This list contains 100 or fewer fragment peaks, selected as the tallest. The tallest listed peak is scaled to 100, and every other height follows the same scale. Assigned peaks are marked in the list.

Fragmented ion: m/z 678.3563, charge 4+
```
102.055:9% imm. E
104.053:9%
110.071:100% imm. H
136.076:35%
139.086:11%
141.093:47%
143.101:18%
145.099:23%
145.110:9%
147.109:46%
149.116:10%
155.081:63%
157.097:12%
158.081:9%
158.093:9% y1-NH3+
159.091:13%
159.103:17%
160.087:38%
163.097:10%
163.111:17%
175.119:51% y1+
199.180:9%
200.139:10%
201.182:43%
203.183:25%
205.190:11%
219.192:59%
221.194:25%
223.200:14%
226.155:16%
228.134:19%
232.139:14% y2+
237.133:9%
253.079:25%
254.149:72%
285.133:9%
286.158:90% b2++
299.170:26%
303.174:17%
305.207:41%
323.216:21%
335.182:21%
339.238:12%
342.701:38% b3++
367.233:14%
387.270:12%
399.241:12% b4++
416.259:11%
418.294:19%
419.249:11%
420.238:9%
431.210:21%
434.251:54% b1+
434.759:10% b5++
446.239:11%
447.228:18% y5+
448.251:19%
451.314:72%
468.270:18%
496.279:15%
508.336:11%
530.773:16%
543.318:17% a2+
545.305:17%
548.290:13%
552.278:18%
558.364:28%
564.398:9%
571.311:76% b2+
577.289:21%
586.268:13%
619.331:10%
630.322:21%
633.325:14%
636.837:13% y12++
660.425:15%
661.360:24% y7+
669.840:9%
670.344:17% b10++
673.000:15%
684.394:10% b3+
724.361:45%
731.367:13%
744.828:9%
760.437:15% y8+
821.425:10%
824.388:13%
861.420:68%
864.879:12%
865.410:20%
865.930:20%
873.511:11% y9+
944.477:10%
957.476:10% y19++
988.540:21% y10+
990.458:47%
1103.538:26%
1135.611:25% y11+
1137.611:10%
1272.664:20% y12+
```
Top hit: (+304.21)-EHIIASDGPDVHFDLVTLSAGGR
Est. probability: 99%
Runners-up: none
PTMs: an iTRAQ 8-plex tag on the N-terminus
Theoretical neutral mass: 2709.4029 Da
Mass error: -2.5 ppm
Matched intensity: 29%
Bonds covered: 15 of 22
Protein: VCBS repeat-containing protein (C7M84_000902, A0A423TV81)
Position in protein: 168-190

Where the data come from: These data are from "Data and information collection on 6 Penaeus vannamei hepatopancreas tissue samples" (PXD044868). The biological material was derived from Penaeus vannamei. Recorded for this sample: material: hepatopancreas; treatment: white spot syndrome virus infection; time: 12 h post infection. The peptides come from proteins digested with trypsin. The experiment used Q Exactive HF as its mass spectrometer.